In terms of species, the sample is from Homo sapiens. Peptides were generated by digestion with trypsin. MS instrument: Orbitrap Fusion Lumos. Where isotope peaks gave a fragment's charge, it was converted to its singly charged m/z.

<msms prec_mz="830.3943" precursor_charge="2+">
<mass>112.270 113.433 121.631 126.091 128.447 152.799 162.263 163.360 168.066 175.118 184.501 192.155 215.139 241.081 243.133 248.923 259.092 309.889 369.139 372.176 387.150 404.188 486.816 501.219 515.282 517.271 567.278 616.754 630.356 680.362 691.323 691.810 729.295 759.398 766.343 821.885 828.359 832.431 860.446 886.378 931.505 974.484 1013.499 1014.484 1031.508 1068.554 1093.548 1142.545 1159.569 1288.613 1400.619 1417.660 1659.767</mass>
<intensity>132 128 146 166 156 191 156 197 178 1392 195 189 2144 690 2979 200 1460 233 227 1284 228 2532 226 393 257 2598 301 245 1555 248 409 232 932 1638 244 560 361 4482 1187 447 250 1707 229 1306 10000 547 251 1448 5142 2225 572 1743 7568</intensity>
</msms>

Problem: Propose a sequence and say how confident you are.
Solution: LEEEQGNTELINDR
Certainty: 0.99

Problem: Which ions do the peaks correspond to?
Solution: y_9+ 1031.508 | y_10+ 1159.569 | b_2+ 243.133 | y_4+ 517.271 | y_3+ 404.188 | y_11+ 1288.613 | a_2+ 215.139 | y_12+ 1417.660 | y_8+ 974.484 | y_6+ 759.398 | y_5+ 630.356 | EE internal 259.092 | y_10-NH3+ 1142.545 | y_1+ 175.118 | y_9-NH3+ 1014.484 | b_3+ 372.176 | y_7+ 860.446 | EE-H2O internal 241.081 | y_12-NH3+ 1400.619 | precursor-NH3++ 821.885 | b_4+ 501.219 | y_9-H2O+ 1013.499 | EEQ internal 387.150 | EEQ-H2O internal 369.139